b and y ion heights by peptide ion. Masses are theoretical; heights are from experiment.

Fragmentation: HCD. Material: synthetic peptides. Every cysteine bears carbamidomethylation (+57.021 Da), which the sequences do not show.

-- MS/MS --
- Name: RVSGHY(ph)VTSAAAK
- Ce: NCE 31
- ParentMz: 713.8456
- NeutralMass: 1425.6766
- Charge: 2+
# mz,norm. int.,Annotation
147.113,0.36,y1
218.150,0.46,y2
256.177,0.19,b2
289.187,0.37,y3
360.224,0.17,y4
390.663,0.06,b6++
400.230,0.05,b4
440.197,0.18,b7++
447.256,0.16,y5
490.721,0.22,b8++
534.237,0.47,b9++
537.289,0.06,b5
569.756,0.53,b10++
605.274,1.00,b11++
640.793,0.28,b12++
780.319,0.10,b6
879.387,0.23,b7
980.435,0.05,b8
1084.482,0.06,y10
1138.504,0.18,b10
1171.514,0.07,y11
1209.541,0.42,b11
1280.578,0.29,b12

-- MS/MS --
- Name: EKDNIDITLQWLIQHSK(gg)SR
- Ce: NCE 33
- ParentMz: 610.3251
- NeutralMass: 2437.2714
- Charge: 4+
# mz,norm. int.,Annotation
175.119,0.08,y1
258.145,0.03,b2
262.151,0.08,y2
358.167,0.05,b6++
364.694,0.15,y5++
373.172,0.04,b3
414.709,0.02,b7++
423.567,0.02,y9+++
428.723,0.11,y6++
465.232,0.06,b8++
485.265,0.41,y7++
487.215,0.07,b4
504.289,0.10,y3
541.807,0.59,y8++
591.321,0.50,y4
600.299,0.10,b5
634.847,1.00,y9++
651.362,0.03,y15+++
678.843,0.02,b11++
698.876,0.43,y10++
715.326,0.58,b6
728.380,0.75,y5
755.418,0.42,y11++
805.942,0.34,y12++
828.410,0.19,b7
856.438,0.62,y6
862.484,0.08,y13++
919.997,0.05,y14++
929.457,0.18,b8
969.522,0.43,y7
1042.542,0.05,b9
1082.607,0.19,y8
1170.600,0.04,b10
1268.686,0.09,y9
1396.744,0.01,y10

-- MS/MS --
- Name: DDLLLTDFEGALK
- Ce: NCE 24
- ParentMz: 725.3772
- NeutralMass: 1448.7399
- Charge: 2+
# mz,norm. int.,Annotation
147.113,0.04,y1
231.061,0.07,b2
260.197,0.04,y2
331.234,0.01,y3
344.145,0.82,b3
388.255,0.06,y4
457.229,0.53,b4
517.298,0.03,y5
553.808,0.02,y10++
570.313,0.18,b5
610.350,0.04,y11++
664.366,0.09,y6
671.361,0.05,b6
779.393,0.23,y7
880.441,0.93,y8
993.525,1.00,y9
1106.609,0.28,y10
1190.558,0.01,b11
1219.693,0.02,y11